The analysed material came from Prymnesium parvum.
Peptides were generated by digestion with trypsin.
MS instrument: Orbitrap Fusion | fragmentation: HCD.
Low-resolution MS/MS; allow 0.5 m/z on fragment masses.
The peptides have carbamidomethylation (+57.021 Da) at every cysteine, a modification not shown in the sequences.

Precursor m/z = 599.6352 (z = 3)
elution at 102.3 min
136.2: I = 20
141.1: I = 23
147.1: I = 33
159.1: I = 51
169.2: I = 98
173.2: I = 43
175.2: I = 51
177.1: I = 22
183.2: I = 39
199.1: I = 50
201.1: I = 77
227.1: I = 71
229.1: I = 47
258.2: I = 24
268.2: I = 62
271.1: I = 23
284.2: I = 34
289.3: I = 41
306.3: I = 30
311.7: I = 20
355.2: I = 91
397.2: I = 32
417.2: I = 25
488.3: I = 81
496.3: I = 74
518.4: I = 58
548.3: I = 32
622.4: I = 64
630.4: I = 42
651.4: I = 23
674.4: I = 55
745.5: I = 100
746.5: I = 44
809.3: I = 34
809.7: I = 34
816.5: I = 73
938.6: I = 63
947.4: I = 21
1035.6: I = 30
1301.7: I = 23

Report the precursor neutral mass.
1795.884 Da, obtained as 3 × (m/z − 1.00728).

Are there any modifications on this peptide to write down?
No, none to report.

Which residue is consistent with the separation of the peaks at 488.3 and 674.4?
The gap equals 186.1 and corresponds to tryptophan (W), which has a residue mass of 186.1.

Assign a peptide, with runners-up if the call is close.
LDPAVPEQMAAWAQAAK
Est. probability: 99%

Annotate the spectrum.
y7 745.5
y5 488.3
a2 201.1
b5 496.3
y8 816.5
y6 674.4
W immonium 159.1
b2 229.1
y7 isotope 746.5
y3 289.3
y1 147.1
b4 397.2
y4 417.2
y12(2+) 651.4
y12 1301.7
y3-18 271.1
y9 947.4
y3-18(2+) 136.2

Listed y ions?
y1, y3, y4, y5, y6, y7, y8, y9 and y12.